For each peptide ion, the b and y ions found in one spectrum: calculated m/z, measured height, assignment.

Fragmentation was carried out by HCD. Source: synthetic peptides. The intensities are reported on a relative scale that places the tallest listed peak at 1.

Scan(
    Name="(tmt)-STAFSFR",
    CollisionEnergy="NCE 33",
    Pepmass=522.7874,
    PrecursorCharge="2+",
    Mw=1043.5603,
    mz=[175.119,317.202,322.187,409.219,418.250,489.287,556.288,627.325,636.355,723.387,728.373,870.456],
    ab=[1.00,0.18,0.08,0.06,0.14,0.55,0.08,0.11,0.59,0.78,0.13,0.22],
    assignment=["y1","b1","y2","y3","b2","b3","y4","y5","b4","b5","y6","b6"]
)

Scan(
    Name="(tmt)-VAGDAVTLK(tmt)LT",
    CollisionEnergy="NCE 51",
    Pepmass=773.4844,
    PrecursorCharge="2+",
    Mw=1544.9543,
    mz=[329.239,400.276,457.297,572.324,590.407,643.361,703.492,742.430,843.477,956.561],
    ab=[0.45,0.17,0.09,1.00,0.04,0.35,0.02,0.14,0.06,0.01],
    assignment=["b1","b2","b3","b4","y3","b5","y4","b6","b7","b8"]
)

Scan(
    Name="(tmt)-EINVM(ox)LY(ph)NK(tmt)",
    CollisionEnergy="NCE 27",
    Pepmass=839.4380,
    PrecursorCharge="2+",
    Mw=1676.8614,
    mz=[359.213,376.276,472.297,490.319,586.340,685.408,733.348,832.444,846.432,945.528,993.468,1092.536,1188.557,1206.579,1319.663],
    ab=[1.00,0.53,0.89,0.39,0.70,0.72,0.32,0.74,0.38,0.18,0.38,0.17,0.10,0.26,0.17],
    assignment=["b1","y1","b2","y2","b3","b4","y3","b5","y4","b6","y5","y6","b7","y7","y8"]
)

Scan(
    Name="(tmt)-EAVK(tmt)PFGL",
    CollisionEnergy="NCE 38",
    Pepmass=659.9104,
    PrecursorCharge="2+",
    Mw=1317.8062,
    mz=[189.123,336.192,359.213,430.250,433.245,443.792,492.318,529.318,565.852,594.363,790.502,886.576,889.571,960.608],
    ab=[0.01,0.06,0.51,0.45,0.27,1.00,0.08,0.55,0.39,0.24,0.29,0.10,0.09,0.16],
    assignment=["y2","y3","b1","b2","y4","b4^2","b5^2","b3","b6^2","b7^2","y5","b4","y6","y7"]
)

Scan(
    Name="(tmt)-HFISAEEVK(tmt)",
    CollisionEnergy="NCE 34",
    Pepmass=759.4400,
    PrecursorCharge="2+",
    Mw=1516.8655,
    mz=[367.229,376.276,475.344,514.298,604.387,627.382,714.414,733.429,785.451,804.466,891.498,914.493,1004.583,1043.536,1142.604,1151.651],
    ab=[1.00,0.59,0.39,0.81,0.25,0.51,0.15,0.20,0.11,0.28,0.67,0.18,0.50,0.27,0.14,0.68],
    assignment=["b1","y1","y2","b2","y3","b3","b4","y4","b5","y5","y6","b6","y7","b7","b8","y8"]
)

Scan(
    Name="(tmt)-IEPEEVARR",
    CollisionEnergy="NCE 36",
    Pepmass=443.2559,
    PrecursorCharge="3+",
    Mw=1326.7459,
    mz=[175.119,201.632,251.166,315.688,331.220,343.254,402.257,428.735,472.297,493.257,501.326,569.350,577.324,630.368,698.392,759.411,827.435,856.464,926.503,985.506,997.540],
    ab=[0.39,0.01,0.24,0.23,0.02,0.29,0.08,0.52,1.00,0.09,0.07,0.06,0.07,0.07,0.32,0.03,0.20,0.10,0.04,0.02,0.03],
    assignment=["y1","y3^2","y4^2","y5^2","y2","b1","y3","y7^2","b2","y8^2","y4","b3","b8^2","y5","b4","y6","b5","y7","b6","y8","b7"]
)

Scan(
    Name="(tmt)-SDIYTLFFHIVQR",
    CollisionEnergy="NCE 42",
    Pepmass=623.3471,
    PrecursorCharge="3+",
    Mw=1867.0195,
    mz=[175.119,303.178,317.202,326.698,400.232,402.246,432.229,473.767,515.330,545.313,652.389,677.356,708.377,783.432,799.457,809.424,922.508,946.526,1059.610,1069.577,1160.657,1216.645],
    ab=[0.36,0.12,0.05,0.32,0.06,0.47,0.99,0.02,0.69,1.00,0.53,0.01,0.69,0.03,0.42,0.63,0.27,0.30,0.07,0.13,0.06,0.04],
    assignment=["y1","y2","b1","y5^2","y6^2","y3","b2","y7^2","y4","b3","y5","b9^2","b4","b11^2","y6","b5","b6","y7","y8","b7","y9","b8"]
)

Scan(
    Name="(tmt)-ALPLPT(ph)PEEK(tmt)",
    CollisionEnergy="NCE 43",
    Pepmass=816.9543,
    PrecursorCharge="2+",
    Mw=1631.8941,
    mz=[301.207,376.276,414.291,505.318,511.344,624.428,634.361,731.414],
    ab=[1.00,0.29,0.69,0.19,0.12,0.16,0.07,0.39],
    assignment=["b1","y1","b2","y2","b3","b4","y3","y4"]
)

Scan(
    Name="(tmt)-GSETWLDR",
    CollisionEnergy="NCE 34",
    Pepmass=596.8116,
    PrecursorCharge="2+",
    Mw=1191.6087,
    mz=[175.119,287.192,290.146,374.224,403.230,503.266,589.309,604.314,690.357,790.393,903.477,906.432,1018.504],
    ab=[1.00,0.05,0.04,0.03,0.02,0.13,0.02,0.18,0.06,0.12,0.04,0.02,0.16],
    assignment=["y1","b1","y2","b2","y3","b3","y4","b4","y5","b5","b6","y7","b7"]
)

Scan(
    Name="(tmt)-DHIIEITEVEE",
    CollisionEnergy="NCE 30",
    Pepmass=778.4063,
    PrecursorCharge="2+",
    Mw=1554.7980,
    mz=[148.060,277.103,345.197,376.171,419.237,475.779,482.256,505.214,526.303,590.824,595.340,606.262,640.358,704.880,708.424,837.467,950.551,1051.599,1180.641,1279.710],
    ab=[0.04,0.10,0.04,0.06,1.00,0.40,0.11,0.01,0.29,0.55,0.24,0.02,0.13,0.06,0.24,0.32,0.21,0.06,0.14,0.06],
    assignment=["y1","y2","b1","y3","b5^2","b6^2","b2","y4","b7^2","b8^2","b3","y5","b9^2","b10^2","b4","b5","b6","b7","b8","b9"]
)

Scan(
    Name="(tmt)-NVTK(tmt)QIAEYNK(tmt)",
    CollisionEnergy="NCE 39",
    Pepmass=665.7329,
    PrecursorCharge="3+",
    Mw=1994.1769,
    mz=[344.213,376.276,443.282,451.297,490.319,515.326,544.329,571.869,607.387,653.382,671.908,726.435,753.440,776.959,782.425,810.461,826.493,853.462,901.587,966.546,1029.646,1094.604],
    ab=[0.61,0.41,0.35,0.33,0.40,1.00,0.17,0.65,0.45,0.54,0.51,0.08,0.17,0.19,0.31,0.14,0.11,0.69,0.07,0.24,0.05,0.12],
    assignment=["b1","y1","b2","b4^2","y2","b5^2","b3","b6^2","b7^2","y3","b8^2","y8^2","b9^2","y9^2","y4","b10^2","y10^2","y5","b4","y6","b5","y7"]
)

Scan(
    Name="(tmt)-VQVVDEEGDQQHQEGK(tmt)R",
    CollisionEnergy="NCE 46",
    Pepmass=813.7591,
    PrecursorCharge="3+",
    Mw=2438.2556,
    mz=[175.119,295.203,329.239,457.297,492.283,532.377,556.366,589.398,620.341,655.434,706.366,718.441,770.461,846.500,899.504,983.558,1028.546,1085.568,1200.595,1239.676],
    ab=[0.40,0.05,0.69,1.00,0.06,0.04,0.37,0.15,0.04,0.16,0.03,0.06,0.35,0.06,0.11,0.08,0.03,0.05,0.09,0.06],
    assignment=["y1","y3^2","b1","b2","y6^2","y2","b3","y3","y8^2","b4","y10^2","y4","b5","y5","b6","y6","b7","b8","b9","y8"]
)